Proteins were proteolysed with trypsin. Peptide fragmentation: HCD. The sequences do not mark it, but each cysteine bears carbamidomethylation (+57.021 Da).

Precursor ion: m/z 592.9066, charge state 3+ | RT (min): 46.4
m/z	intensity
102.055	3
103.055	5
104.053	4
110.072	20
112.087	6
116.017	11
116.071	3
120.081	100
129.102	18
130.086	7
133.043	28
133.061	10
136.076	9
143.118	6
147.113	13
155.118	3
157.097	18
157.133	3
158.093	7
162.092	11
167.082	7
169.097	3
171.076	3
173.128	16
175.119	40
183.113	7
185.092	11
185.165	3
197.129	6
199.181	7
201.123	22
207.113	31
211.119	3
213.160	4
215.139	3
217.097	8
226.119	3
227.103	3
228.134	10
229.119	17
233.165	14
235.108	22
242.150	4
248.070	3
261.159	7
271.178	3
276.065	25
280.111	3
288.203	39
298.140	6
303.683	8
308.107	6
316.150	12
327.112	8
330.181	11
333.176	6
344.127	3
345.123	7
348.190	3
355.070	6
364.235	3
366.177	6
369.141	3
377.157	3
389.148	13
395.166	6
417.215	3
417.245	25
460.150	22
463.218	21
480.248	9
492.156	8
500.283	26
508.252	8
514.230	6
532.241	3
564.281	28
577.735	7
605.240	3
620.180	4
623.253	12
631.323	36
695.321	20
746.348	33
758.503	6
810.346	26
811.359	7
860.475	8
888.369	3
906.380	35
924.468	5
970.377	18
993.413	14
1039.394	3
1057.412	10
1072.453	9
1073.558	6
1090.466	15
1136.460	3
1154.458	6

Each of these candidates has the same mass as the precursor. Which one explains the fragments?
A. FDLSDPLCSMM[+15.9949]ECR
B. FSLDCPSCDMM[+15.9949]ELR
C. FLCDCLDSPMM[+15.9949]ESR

The answer is B, FSLDCPSCDMM[+15.9949]ELR. Looking at matched b and y ions, we get 2 for A, 14 for B and 2 for C.

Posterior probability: 0.98
Peak assignments:
102.06: imm E
104.05: imm M
112.09: imm R-NH3
120.08: imm F
133.04: imm C(cam)
158.09: y1-NH3
175.12: y1
207.11: a2
217.10: b2-H2O
235.11: b2
271.18: y2-NH3
288.20: y2
298.14: internal SLD-H2O
316.15: internal SLD
327.11: internal CPS-H2O
330.18: b3-H2O
345.12: internal CPS
348.19: b3
389.15: internal LDC
417.25: y3
460.15: internal DCPS
463.22: b4
500.28: y4-CH4SO
564.28: y4
577.74: y9^2+
605.24: b5-H2O
623.25: b5
631.32: y5-CH4SO
695.32: y5
746.35: y6-CH4SO
810.35: y6
906.38: y7-CH4SO
970.38: y7
993.41: y8-CH4SO
1039.39: y8-H2O
1057.41: y8
1090.47: y9-CH4SO
1136.46: y9-H2O
1154.46: y9